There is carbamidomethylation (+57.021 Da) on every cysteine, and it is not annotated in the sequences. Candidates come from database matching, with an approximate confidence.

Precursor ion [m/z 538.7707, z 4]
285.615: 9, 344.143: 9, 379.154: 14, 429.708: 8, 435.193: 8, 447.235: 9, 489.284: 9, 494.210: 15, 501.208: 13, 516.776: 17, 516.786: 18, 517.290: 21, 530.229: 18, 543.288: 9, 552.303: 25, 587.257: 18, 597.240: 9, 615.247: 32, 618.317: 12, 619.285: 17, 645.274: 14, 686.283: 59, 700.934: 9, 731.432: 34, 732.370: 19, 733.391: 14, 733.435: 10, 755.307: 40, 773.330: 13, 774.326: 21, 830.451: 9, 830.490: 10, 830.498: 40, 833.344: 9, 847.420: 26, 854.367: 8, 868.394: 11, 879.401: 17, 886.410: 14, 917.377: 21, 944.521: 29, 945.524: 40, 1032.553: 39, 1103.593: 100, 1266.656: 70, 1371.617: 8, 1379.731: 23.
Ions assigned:
731.43,y(6)
830.50,y(7) +V
945.52,y(8) +D
1032.55,y(9) +S
516.79,y(9)++
1103.59,y(10) +A
552.30,y(10)++
1266.66,y(11) +Y
1379.73,y(12) +L
501.21,b(4)
615.25,b(5) +N
686.28,b(6) +A
773.33,b(7) +S
886.41,b(8) +L
833.34,b(15)++
543.29,y(10)-H2O++
597.24,b(5)-H2O
755.31,b(7)-H2O
868.39,b(8)-H2O
435.19,b(8)-NH3++
587.26,a(5)
344.14,DVE internal
517.29,y(9)++ M+1
Call: TDHFNASLYASDVEDVLKK
Estimated probability: 99%
Mods: none; Precursor mass error: +2.5 ppm; Cleavages seen: 11 of 18; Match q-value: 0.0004; Neutral mass: 2151.054 Da; Termini: one end was not made by the enzyme; Order not fixed by the main ion series: T1-F4, E14-D15, V16-K19

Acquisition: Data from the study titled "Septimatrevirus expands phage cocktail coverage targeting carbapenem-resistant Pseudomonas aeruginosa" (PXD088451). The proteins underwent trypsin digestion. Mass spectrometer: timsTOF HT.